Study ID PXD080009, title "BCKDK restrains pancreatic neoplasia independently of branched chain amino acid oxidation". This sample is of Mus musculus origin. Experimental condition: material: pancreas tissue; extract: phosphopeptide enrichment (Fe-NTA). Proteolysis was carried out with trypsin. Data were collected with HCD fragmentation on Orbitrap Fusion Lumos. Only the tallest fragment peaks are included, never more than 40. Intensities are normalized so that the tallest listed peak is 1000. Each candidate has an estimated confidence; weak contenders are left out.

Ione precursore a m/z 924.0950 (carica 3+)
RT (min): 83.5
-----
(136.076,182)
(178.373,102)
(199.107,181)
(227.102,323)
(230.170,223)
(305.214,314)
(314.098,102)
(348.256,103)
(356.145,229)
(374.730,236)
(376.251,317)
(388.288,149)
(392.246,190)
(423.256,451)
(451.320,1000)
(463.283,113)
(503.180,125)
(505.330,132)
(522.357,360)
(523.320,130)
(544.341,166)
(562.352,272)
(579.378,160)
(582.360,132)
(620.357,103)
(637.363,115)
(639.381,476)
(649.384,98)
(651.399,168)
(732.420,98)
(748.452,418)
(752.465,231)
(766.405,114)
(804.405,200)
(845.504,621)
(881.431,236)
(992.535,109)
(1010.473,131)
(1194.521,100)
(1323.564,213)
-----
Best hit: (tmtpro)-ASVST(ph)NQDTDENDQELGMK(tmtpro)
Match confidence: 0.50
Lower-ranked matches: (tmtpro)-ASVSTNQDT(ph)DENDQELGMK(tmtpro) 0.45
Protein: 182 kDa tankyrase-1-binding protein (Tnks1bp1, P58871) | Position in protein: 886-904
Peak assignments (best match): 305.214 tag ion; 348.256 a(1); 376.251 b(1); 451.320 y(1); 463.283 b(2); 544.341 b(3)-H2O; 562.352 b(3); 582.360 y(2); 639.381 y(3); 649.384 b(4); 732.420 b(5)-H3PO4; 752.465 y(4); 992.535 y(6)-NH3